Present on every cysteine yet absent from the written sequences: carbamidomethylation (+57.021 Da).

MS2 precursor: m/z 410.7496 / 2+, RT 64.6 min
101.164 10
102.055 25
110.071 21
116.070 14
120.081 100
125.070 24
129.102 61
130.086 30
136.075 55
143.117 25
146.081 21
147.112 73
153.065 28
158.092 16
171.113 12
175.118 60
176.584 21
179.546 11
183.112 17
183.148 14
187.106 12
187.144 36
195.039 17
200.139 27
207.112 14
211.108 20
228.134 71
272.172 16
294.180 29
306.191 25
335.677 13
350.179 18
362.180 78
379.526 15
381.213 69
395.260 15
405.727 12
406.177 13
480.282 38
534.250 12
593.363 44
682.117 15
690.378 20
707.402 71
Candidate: INIVSFK, 99%
PTMs: none; Molecular formula: C39H65N9O10; Error: -1.0 ppm; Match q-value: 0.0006; Observed mass: 819.485 Da; Stretches of unproven order: none
Peak assignments: 120.081 is immonium F, 129.102 is y1-H2O, 130.086 is y1-NH3, 147.112 is y1, 187.106 is internal-VS, 200.139 is a2, 211.108 is b2-NH3, 228.134 is b2, 294.180 is y2, 381.213 is y3, 480.282 is y4, 593.363 is y5, 690.378 is y6-NH3, 707.402 is y6

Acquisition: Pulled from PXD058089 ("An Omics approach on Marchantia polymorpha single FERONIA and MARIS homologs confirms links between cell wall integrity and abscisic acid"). Sample organism: Marchantia polymorpha. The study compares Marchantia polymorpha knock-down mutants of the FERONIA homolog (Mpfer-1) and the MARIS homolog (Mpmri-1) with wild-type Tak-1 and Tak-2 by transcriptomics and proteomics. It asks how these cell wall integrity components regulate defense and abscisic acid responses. The sample: run type: fraction series; material: thallus with rhizoids; pooled conditions: Tak-1, Tak-2, Mpfer-1, Mpmri-1; extract: strong cation exchange fractionation; fraction: SCX fraction 8. The digest was prepared with trypsin. Tandem mass spectra were obtained on Q Exactive Plus by means of HCD fragmentation.